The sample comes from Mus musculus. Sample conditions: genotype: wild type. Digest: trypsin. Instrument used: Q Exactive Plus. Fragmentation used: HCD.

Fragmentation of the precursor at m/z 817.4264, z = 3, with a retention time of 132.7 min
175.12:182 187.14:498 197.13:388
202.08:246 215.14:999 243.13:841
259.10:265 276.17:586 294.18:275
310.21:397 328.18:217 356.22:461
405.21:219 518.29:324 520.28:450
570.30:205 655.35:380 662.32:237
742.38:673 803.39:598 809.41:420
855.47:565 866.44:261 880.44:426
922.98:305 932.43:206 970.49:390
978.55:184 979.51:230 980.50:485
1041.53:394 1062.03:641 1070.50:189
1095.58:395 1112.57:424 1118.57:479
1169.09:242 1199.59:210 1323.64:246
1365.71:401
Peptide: LTLYDIAH[+57.0215]TPGVAADLSHIETR
Conf.: 70%
Runners-up: none of these (30%)
What each peak is: 215.14 is b2; 243.13 is internal-IE; 742.38 is y6; 1062.03 is y19++; 276.17 is y2; 855.47 is y7; 187.14 is a2; 980.50 is y18++; 1118.57 is y20++; 1112.57 is y10; 1365.71 is y13; 310.21 is b3-H2O; 1041.53 is y9; 970.49 is y8; 197.13 is b2-H2O; 655.35 is y5; 518.29 is y4; 922.98 is y17++; 866.44 is y16++; 1169.09 is y21++; 405.21 is y3; 328.18 is y5++; 175.12 is y1